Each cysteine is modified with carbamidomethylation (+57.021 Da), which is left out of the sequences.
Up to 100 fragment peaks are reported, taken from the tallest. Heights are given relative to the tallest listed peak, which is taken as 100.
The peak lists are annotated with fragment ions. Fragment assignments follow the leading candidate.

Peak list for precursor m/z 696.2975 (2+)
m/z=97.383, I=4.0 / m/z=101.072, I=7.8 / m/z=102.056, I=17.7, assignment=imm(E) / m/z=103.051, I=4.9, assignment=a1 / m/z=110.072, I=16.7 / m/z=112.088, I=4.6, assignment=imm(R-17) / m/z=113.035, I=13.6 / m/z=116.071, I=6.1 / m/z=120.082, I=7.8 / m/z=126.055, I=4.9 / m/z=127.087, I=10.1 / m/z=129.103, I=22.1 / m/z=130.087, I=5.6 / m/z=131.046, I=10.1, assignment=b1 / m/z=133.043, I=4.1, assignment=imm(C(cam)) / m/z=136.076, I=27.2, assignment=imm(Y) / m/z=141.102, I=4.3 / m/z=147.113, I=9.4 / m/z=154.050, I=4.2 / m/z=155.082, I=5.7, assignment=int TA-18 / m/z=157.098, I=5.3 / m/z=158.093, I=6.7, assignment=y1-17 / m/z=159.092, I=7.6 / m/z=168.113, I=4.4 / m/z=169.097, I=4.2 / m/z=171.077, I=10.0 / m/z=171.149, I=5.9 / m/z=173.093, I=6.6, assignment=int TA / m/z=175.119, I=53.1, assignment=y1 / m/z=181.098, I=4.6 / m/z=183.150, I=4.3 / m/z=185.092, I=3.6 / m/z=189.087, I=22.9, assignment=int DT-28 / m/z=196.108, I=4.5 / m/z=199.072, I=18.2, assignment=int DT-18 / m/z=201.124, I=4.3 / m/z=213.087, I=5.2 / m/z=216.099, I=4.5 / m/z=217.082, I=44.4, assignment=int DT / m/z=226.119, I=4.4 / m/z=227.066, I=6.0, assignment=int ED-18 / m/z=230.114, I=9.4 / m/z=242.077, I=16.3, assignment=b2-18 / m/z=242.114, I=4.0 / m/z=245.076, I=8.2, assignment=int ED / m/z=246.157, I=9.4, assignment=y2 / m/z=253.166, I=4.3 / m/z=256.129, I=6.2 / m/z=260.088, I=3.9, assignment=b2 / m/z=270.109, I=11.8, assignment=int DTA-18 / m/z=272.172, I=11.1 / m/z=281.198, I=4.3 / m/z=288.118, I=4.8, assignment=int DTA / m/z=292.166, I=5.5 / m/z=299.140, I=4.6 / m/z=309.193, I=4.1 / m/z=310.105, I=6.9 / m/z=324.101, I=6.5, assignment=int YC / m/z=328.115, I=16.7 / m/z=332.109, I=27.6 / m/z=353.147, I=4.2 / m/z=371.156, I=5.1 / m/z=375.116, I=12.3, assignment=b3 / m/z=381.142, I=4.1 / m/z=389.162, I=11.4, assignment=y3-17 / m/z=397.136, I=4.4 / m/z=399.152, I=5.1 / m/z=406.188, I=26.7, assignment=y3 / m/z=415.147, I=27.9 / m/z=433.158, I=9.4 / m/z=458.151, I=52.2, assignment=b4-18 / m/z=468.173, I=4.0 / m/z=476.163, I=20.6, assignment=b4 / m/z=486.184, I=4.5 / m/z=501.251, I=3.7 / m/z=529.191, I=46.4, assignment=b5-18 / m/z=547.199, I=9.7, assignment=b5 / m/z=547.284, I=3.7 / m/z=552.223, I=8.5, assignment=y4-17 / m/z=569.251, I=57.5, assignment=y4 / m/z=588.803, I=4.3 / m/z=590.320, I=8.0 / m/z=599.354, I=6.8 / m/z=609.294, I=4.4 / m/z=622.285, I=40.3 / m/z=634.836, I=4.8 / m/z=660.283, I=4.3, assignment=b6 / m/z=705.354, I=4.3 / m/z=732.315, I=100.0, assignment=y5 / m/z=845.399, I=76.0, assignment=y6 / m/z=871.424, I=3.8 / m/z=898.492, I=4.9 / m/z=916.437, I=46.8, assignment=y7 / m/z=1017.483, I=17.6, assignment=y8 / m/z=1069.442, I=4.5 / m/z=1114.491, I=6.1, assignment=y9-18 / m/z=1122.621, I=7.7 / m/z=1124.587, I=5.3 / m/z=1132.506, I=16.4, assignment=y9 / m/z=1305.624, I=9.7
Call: (+43.01)-SEDTALYYCAR
Conf.: low
Lower-ranked matches: (+43.01)-SEDTAIYYCAR (low)
The I/L forms fit the peaks equally well.

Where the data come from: The protease here was trypsin. Note that the data were acquired on Q Exactive HF with HCD fragmentation.